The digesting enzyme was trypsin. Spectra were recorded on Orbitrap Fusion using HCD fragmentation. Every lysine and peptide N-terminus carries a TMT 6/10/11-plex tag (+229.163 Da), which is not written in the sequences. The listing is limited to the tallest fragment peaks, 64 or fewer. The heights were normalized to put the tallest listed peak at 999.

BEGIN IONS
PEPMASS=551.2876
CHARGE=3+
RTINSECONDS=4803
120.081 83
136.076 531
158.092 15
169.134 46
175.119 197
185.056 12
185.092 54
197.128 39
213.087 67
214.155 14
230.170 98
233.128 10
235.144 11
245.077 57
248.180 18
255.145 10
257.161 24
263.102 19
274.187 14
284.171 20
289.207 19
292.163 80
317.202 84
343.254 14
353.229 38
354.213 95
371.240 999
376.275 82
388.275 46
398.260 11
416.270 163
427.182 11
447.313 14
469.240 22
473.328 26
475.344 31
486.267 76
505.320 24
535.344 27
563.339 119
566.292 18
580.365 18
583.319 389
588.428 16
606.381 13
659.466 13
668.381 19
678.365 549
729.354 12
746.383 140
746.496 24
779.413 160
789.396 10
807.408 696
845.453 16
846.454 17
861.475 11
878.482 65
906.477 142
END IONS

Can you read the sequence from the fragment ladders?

For the precursor at m/z 551.2876 in charge state 3+, the neutral mass is 1650.841 Da.

Start at 19.018 (water plus a proton) and follow the y series from the C-terminus:
y1 175.119: +156.101 = R
y2 274.187: +99.068 = V
y3 371.240: +97.053 = P
y4 486.267: +115.027 = D
y5 583.319: +97.052 = P
y6 746.383: +163.064 = Y
y7 845.453: +99.070 = V
MH+ minus the last y ion: 806.40 = an unassigned stretch

b ladder, starting at 1.007 for a proton, read from the N-terminus:
b1 317.202: +316.195 = S with the terminal +229.16
b2 416.270: +99.068 = V
b3 563.339: +147.069 = F
b4 678.365: +115.026 = D
b5 807.408: +129.043 = E
b6 906.477: +99.069 = V

Matched to SVFDEVYPDPVR, 1650.846 Da calc.

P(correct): 99%
Assignments: immonium F (120.08), immonium Y (136.08), y1-NH3 (158.09), PV-CO internal (169.13), y1 (175.12), PD-CO internal (185.09), PV internal (197.13), PD internal (213.09), intact tag (230.17), DE internal (245.08), y2-NH3 (257.16), FD internal (263.10), y2 (274.19), a1 (289.21), y5++ (292.16), b1 (317.20), y3-H2O (353.23), y3-NH3 (354.21), y3 (371.24), a2 (388.28), b2-H2O (398.26), b2 (416.27), y4-NH3 (469.24), y4 (486.27), a3 (535.34), b3 (563.34), y5-NH3 (566.29), y5 (583.32), b4 (678.37), y6-NH3 (729.35), y6 (746.38), a5 (779.41), b5-H2O (789.40), b5 (807.41), y7 (845.45), y7 13C (846.45), a6 (878.48), b6 (906.48)